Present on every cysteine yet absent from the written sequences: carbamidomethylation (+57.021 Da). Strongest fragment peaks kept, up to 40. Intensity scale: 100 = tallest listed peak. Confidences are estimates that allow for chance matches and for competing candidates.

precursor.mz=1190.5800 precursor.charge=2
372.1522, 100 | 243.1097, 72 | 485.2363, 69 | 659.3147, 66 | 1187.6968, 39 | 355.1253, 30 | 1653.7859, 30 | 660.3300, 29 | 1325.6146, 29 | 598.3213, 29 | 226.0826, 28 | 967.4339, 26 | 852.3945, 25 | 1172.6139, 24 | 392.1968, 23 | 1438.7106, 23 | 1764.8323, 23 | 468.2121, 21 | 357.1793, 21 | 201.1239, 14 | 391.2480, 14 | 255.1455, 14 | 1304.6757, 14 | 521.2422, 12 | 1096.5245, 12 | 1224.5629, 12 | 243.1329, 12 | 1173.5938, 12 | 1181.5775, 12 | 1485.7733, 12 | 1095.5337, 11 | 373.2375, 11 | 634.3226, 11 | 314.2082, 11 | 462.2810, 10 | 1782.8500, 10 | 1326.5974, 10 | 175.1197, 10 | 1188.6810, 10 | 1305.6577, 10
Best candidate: NQELLQSQLTEKDSMIENMK picked at isotope +1
Probability correct: 0.85
Not ruled out: NQELLQ[+0.9840]SQLTEKDSMIENMK (prob. 0.05)
Mods: none
Theoretical neutral mass: 2378.1458 Da
Explained intensity: 65%
From protein: General vesicular transport factor p115 (USO1, O60763)
Position in protein: 745-764
Organism: Homo sapiens
Residues the ladder does not order: N1-Q2, S7-Q8, S14-M15, N18-K20
Peaks accounted for (best match): 226.0826 is b2-NH3, 243.1097 is b2, 243.1329 is EL internal, 355.1253 is b3-NH3, 357.1793 is IEN internal, 372.1522 is b3, 392.1968 is y3, 468.2121 is b4-NH3, 485.2363 is b4, 521.2422 is y4, 598.3213 is b5, 634.3226 is y5, 852.3945 is y7, 967.4339 is y8, 1095.5337 is y9, 1181.5775 is p-NH3^2, 1224.5629 is y10, 1325.6146 is y11, 1438.7106 is y12, 1653.7859 is y14, 1764.8323 is y15-NH3

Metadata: Source organism: Homo sapiens. Sample details: material: colon mucosa biopsy (sigmoid); clinical group: ulcerative colitis (non-inflamed tissue); method: nanoLC C18, Q Exactive Plus, positive DDA, label-free. The protease used was trypsin. How were the ions fragmented? By HCD.